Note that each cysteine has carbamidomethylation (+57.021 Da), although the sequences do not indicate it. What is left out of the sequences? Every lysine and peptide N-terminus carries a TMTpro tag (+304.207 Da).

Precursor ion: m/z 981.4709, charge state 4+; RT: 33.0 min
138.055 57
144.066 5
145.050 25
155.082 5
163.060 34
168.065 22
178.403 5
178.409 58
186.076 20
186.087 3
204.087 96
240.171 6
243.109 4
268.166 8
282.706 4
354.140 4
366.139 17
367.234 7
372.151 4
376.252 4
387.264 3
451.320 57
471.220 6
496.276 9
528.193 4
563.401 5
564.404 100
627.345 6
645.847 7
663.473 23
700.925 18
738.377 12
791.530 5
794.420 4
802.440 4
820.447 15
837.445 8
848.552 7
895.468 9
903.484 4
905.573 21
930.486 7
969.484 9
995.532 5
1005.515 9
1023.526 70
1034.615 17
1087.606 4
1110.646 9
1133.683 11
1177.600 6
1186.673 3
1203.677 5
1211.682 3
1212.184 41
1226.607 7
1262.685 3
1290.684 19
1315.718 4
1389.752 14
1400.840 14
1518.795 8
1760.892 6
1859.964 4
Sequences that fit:
#1 AN(+1702.58)TTQPGIVEGGQVLK (strong)
Elemental formula: C149[13C]14H274N24[15N]4O80
Monoisotopic mass: 3921.8584 Da
Precursor error: -1.0 ppm
Explained intensity: 63%
Protein: Integrin alpha-V (ITGAV, P06756)
Residues: 73-88
Observed mass: 3921.854 Da
Residues whose order the peaks leave open: N2-Q5, P6-I8
Marked peaks: 564.404 y2, 204.087 oxonium HexNAc, 451.320 y1, 138.055 oxonium HexNAc fragment, 1212.184 Y1++, 663.473 y3, 168.065 oxonium HexNAc-2H2O, 905.573 y6, 186.076 oxonium HexNAc-H2O, 700.925 y11++, 366.139 oxonium HexHexNAc, 1034.615 y7, 820.447 b5, 1400.840 y11, 1133.683 y8, 496.276 PGIVE internal, 1110.646 Y0++, 268.166 PGI internal, 367.234 PGIV internal, 848.552 y5, 155.082 PG internal, 791.530 y4, 144.066 oxonium HexNAc fragment, 376.252 b1, 243.109 GGQ internal, 1087.606 b8, 528.193 oxonium Hex2HexNAc, 282.706 y2++, 802.440 b5-H2O, 372.151 EGGQ internal, 1315.718 b10, 1186.673 b9, 186.087 GQ internal

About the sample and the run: The biological source of the sample is Homo sapiens. Conditions of this sample: strain: HCT116; material: cell lysate; extract: soluble fraction after 48-58 °C heat gradient; multiplexed treatments: water control, O-acetyl-ADP-ribose, ADP-ribose, nicotinamide, NAD, AMP (1 mM each). The protease here was trypsin. Instrument = Orbitrap Fusion Lumos; fragmentation = HCD.